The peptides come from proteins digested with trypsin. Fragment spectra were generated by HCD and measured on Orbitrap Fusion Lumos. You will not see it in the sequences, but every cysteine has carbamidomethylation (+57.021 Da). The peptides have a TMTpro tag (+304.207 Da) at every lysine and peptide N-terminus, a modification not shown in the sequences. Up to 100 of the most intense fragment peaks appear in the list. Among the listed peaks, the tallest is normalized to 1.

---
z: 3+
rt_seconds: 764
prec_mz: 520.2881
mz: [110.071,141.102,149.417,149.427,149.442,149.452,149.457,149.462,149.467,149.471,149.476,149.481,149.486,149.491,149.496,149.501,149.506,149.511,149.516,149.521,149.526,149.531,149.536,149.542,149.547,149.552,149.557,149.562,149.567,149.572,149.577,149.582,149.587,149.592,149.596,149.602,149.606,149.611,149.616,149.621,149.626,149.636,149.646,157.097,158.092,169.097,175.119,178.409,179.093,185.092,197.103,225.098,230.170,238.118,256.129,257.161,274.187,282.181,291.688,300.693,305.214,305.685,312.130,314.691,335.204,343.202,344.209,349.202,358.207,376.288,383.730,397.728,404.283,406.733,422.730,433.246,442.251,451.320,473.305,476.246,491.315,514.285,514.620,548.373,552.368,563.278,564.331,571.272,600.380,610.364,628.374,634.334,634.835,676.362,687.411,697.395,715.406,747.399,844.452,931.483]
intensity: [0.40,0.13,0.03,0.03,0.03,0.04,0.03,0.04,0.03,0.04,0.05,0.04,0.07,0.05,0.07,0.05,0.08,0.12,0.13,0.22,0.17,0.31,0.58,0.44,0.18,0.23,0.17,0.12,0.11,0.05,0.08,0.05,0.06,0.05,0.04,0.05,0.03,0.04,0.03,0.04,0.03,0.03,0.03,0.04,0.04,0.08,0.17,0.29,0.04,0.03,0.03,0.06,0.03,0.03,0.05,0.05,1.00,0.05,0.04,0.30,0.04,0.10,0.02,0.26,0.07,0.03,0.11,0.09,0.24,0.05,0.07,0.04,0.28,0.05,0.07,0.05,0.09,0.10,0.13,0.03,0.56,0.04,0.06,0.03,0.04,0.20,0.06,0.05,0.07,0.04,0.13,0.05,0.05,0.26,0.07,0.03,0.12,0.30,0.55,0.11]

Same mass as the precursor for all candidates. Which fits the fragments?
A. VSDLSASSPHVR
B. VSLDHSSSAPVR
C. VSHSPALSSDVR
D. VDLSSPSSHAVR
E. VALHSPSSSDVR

C, that is, VSHSPALSSDVR. Counting the matched b and y ions gives 4 for A, 4 for B, 17 for C, 3 for D and 5 for E.

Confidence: 0.99
Ions assigned: [(274.187, "y2"), (491.315, "b2"), (844.452, "y8"), (110.071, "immonium H"), (747.399, "y7"), (404.283, "b1"), (676.362, "y6"), (314.691, "b3²⁺"), (358.207, "b4²⁺"), (563.278, "y5"), (175.119, "y1"), (628.374, "b3"), (141.102, "int PA-CO"), (473.305, "b2-H2O"), (715.406, "b4"), (931.483, "y9"), (305.685, "b3-H2O²⁺"), (349.202, "b4-H2O²⁺"), (442.251, "b6²⁺"), (169.097, "int PA"), (600.380, "a3"), (687.411, "a4"), (422.730, "y8²⁺"), (514.620, "precursor-H2O³⁺ iso1"), (225.098, "int SH"), (571.272, "int PALSSD"), (256.129, "int SPA"), (282.181, "int PAL"), (406.733, "b5²⁺"), (433.246, "b6-H2O²⁺"), (376.288, "a1"), (634.835, "b10-H2O²⁺ iso1"), (634.334, "b10-H2O²⁺"), (257.161, "y2-NH3"), (305.214, "intact tag"), (157.097, "int SP-CO"), (514.285, "precursor-H2O³⁺"), (158.092, "y1-NH3"), (610.364, "b3-H2O"), (397.728, "b5-H2O²⁺"), (476.246, "y4"), (185.092, "int SP"), (197.103, "int SH-CO"), (697.395, "b4-H2O"), (238.118, "int SPA-H2O"), (312.130, "int SHS")]